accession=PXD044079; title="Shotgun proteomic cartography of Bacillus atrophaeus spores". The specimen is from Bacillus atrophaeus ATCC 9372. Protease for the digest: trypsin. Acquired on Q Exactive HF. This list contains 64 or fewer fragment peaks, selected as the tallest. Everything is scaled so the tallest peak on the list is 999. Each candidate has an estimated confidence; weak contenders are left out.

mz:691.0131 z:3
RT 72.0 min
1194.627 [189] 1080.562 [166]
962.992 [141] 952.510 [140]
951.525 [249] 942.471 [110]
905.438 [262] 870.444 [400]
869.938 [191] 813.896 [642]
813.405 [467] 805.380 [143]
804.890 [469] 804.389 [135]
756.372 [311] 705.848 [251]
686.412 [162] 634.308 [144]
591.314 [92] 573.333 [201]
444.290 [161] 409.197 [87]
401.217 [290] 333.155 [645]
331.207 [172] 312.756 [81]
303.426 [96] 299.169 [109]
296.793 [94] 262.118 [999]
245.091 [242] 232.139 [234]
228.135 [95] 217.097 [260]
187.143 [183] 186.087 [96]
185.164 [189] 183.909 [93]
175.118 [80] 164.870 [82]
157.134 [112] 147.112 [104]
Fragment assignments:
  175.118 y1 +R
  232.139 y2 +G
  331.207 y3 +V
  444.290 y4 +I
  573.333 y5 +E
  686.412 y6 +I
  951.525 y8 +HQ
  1080.562 y9 +E
  1194.627 y10 +N
  705.848 y12++ +SE
  756.372 y13++ +T
  813.405 y14++ +N
  869.938 y15++ +I
  905.438 y16++ +A
  262.118 b2 +FN
  333.155 b3 +A
  804.389 y14-H2O++
  804.890 y14-NH3++
  245.091 b2-NH3
  186.087 internal NA
  228.135 internal IN
  299.169 internal NAI
Suggested sequence: FNAINTSENEHQIEIVGR
Assignment confidence: 0.99
Alternatives: none
PTMs: none
Error: +2.1 ppm
Intensity explained: 63%
Backbone bonds with an ion: 14 of 17
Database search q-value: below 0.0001
Measured neutral mass: 2070.017 Da